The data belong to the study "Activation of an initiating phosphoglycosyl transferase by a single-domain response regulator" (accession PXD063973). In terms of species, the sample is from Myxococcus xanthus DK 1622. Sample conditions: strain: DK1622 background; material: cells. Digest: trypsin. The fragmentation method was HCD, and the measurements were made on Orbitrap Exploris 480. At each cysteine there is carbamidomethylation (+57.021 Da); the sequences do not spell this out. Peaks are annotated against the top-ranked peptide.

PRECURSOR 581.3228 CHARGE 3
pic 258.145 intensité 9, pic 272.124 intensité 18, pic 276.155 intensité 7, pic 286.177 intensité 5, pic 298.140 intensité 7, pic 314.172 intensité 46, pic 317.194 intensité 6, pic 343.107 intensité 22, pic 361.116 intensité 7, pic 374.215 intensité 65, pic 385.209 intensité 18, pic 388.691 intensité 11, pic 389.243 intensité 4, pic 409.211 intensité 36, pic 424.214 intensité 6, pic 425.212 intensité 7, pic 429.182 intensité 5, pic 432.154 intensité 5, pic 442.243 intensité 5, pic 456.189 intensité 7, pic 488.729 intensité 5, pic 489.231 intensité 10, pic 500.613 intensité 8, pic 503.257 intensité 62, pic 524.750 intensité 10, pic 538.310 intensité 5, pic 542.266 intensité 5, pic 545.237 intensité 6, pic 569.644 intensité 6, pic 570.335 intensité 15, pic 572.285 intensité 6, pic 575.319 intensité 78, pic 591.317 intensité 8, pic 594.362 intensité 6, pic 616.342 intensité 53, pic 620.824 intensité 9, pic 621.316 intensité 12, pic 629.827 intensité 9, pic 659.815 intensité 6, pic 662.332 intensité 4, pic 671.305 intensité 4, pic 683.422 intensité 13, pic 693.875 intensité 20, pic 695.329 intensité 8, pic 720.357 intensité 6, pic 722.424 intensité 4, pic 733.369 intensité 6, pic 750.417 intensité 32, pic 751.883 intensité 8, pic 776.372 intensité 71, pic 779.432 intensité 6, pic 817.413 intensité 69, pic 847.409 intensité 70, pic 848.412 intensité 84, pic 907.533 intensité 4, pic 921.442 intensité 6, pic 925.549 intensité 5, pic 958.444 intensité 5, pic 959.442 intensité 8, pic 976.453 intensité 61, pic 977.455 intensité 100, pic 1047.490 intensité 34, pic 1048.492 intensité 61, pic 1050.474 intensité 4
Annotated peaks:
y2 +EK 276.155
y3 +L 389.243
y5 +AM 591.317
y6 +E 720.357
y7 +P 817.413
y7²⁺ 409.211
y11²⁺ 629.827
y12²⁺ +K 693.875
y13²⁺ +L 750.417
y13³⁺ 500.613
y14³⁺ +I 538.310
b8 925.549
y2-H2O 258.145
y4-NH3 503.257
y11-H2O²⁺ 620.824
y11-NH3²⁺ 621.316
b5-H2O 594.362
b6-H2O 722.424
b8-H2O 907.533
precursor-H2O³⁺ 575.319
internal-PEA 298.140
internal-PEAM 429.182
internal-KQQG 442.243
internal-PEAML 542.266
internal-PEAMLE 671.305
ID: EILKQQGKPEAMLEK
Conf.: low
Close rivals: ELLKQQGKPEAMLEK, low
The sequence fits with Ile and with Leu.
Another precursor seems to contribute: IAEACLEGAAR, 2+, precursor 580.79. Ions: b3 314.172, y3 317.194, y4 374.215, b4 385.209, b5 545.237, y6 616.342, y7 776.372, y8 847.409, y9 976.453, y10 1047.490